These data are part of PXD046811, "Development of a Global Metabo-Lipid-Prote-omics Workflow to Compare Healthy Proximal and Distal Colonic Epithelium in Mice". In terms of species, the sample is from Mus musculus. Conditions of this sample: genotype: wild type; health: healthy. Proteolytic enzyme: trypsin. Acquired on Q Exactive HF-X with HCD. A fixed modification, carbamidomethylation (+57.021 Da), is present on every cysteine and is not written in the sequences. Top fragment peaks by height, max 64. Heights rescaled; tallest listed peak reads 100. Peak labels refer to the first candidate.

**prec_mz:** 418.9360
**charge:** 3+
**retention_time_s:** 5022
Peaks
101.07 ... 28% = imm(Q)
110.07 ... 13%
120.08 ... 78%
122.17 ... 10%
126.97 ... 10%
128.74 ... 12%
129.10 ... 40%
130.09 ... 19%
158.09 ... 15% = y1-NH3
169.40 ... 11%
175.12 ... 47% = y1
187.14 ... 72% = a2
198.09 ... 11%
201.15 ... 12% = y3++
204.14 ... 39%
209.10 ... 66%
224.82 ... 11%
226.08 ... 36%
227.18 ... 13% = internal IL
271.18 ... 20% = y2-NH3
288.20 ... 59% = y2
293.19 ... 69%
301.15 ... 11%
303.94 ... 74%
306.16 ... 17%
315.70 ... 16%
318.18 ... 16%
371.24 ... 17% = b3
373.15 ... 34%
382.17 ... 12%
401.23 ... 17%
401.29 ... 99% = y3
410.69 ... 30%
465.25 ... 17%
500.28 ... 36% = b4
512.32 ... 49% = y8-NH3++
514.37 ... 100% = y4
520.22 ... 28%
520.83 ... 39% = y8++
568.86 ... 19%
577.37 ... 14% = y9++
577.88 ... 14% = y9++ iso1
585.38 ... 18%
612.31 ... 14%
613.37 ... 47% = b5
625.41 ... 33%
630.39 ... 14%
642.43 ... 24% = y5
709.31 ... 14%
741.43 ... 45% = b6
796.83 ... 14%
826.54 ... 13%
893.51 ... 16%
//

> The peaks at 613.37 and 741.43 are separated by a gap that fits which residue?
The difference is 128.06, which corresponds to glutamine (Q), residue mass 128.06.

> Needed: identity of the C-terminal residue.
Arginine [R].

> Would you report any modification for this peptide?
None to report.

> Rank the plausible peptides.
TLREIQILLR
Confidence in the match: 99%

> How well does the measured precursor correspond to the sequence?
Compared with the calculated m/z (418.9346), the error amounts to +3.4 ppm.

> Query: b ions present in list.
b3, b4, b5 and b6.